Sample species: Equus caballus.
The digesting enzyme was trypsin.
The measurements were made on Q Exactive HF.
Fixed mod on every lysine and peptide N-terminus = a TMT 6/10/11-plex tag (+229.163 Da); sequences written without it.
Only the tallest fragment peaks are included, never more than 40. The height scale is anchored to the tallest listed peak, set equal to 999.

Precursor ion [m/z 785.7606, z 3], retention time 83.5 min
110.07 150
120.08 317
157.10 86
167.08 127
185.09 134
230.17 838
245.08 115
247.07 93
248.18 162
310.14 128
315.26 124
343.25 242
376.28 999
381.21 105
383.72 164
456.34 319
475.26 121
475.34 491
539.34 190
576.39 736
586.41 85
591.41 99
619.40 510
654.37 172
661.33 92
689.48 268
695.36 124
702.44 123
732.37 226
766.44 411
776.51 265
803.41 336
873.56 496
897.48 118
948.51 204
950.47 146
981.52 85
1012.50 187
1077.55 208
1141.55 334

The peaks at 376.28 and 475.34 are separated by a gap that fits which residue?
It works out to 99.06, which fits valine (V) (residue mass 99.07).

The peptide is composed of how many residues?
Peptide length = 16 residues.

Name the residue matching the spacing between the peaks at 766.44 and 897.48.
The step is 131.04; methionine (M) has residue mass 131.04 and matches it.

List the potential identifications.
1. ILYM[Oxidation]MDEINNPSLTVK: near certain, 99%

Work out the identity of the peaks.
157.10 is internal PS-CO; 167.08 is internal PS-H2O; 185.09 is internal PS; 230.17 is tag ion; 245.08 is internal DE; 247.07 is internal MD; 315.26 is a1; 343.25 is b1; 376.28 is y1; 456.34 is b2; 475.34 is y2; 576.39 is y3; 591.41 is a3; 619.40 is b3; 689.48 is y4; 702.44 is b4-CH4SO; 766.44 is b4; 776.51 is y5; 873.56 is y6; 897.48 is b5; 948.51 is b6-CH4SO; 950.47 is y14^2+; 1012.50 is b6; 1077.55 is b7-CH4SO; 1141.55 is b7

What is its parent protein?
Cytochrome c oxidase subunit 2 (MT-CO2, P48660), residues 83 to 98; the same sequence is also encoded elsewhere (other genes: 3).

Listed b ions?
b1, b2, b3, b4, b5, b6 and b7.